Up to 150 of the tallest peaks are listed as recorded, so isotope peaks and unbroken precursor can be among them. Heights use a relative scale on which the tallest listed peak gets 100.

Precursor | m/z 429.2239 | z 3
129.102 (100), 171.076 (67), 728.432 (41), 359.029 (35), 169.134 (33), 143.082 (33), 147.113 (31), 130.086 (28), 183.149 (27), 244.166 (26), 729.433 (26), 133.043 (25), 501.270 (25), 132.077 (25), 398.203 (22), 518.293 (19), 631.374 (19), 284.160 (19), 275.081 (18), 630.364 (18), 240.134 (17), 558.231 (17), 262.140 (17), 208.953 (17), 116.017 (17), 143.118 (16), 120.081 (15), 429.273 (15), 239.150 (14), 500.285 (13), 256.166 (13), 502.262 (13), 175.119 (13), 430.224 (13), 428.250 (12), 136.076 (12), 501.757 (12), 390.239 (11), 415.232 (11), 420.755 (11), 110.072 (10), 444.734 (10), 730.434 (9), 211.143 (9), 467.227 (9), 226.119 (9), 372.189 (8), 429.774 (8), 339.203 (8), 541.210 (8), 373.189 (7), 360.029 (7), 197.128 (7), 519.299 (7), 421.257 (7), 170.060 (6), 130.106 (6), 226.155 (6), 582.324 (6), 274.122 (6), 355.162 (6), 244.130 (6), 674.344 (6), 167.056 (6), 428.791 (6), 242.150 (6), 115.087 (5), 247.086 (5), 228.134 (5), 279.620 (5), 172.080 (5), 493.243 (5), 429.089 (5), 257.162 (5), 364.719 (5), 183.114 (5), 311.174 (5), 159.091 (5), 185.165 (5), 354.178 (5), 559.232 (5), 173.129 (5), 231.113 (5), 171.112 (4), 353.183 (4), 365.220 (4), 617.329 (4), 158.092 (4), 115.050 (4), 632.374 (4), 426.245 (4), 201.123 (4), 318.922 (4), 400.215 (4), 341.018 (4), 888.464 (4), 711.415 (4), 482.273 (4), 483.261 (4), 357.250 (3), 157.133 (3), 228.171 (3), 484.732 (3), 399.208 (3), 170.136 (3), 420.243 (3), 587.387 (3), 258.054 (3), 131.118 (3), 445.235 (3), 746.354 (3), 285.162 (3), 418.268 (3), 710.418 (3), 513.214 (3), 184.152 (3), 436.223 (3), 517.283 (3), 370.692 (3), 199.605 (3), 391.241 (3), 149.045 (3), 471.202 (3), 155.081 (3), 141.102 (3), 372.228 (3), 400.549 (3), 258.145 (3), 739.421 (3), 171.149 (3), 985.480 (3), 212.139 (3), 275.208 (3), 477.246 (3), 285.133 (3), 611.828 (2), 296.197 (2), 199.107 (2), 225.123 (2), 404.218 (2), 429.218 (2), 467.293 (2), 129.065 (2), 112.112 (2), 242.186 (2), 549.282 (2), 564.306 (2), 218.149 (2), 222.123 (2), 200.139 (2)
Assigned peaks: [(147.113, "y1"), (262.140, "y2"), (390.239, "y3"), (518.293, "y4"), (631.374, "y5"), (728.432, "y6"), (364.719, "y6^2+"), (888.464, "y7"), (444.734, "y7^2+"), (501.757, "y8^2+"), (171.076, "b2"), (284.160, "b3"), (398.203, "b4"), (558.231, "b5"), (129.102, "y1-18"), (130.086, "y1-17"), (244.130, "y2-18"), (372.228, "y3-18"), (500.285, "y4-18"), (501.270, "y4-17"), (710.418, "y6-18"), (436.223, "y7-17^2+"), (985.480, "y8-17"), (493.243, "y8-17^2+"), (541.210, "b5-17"), (143.082, "a2"), (256.166, "a3"), (339.203, "int. PIQ"), (372.189, "int. QKD"), (582.324, "int. PIQKD"), (133.043, "immonium C(cam)"), (130.106, "y1-18 iso1"), (172.080, "b2 iso1"), (285.162, "b3 iso1"), (365.220, "y6^2+ iso1"), (391.241, "y3 iso1"), (399.208, "b4 iso1"), (445.235, "y7^2+ iso1"), (502.262, "y8^2+ iso1"), (519.299, "y4 iso1"), (559.232, "b5 iso1"), (632.374, "y5 iso1"), (729.433, "y6 iso1"), (730.434, "y6 iso2")]
Proposed sequence: (+26.02)-SGINC(+57.02)PIQKDK (0.90)
Modified residues: an acetaldehyde adduct on the N-terminus and carbamidomethylation on C5
Monoisotopic mass: 1284.6496 Da
Mass error: +0.2 ppm
Explained intensity: 49%
Protein: NPC intracellular cholesterol transporter 2 (NPC2, P61916)
Species: Homo sapiens

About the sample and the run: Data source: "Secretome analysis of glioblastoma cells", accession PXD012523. Source organism: Homo sapiens. Digestion: trypsin. MS2 spectra: HCD, acquired on Q Exactive.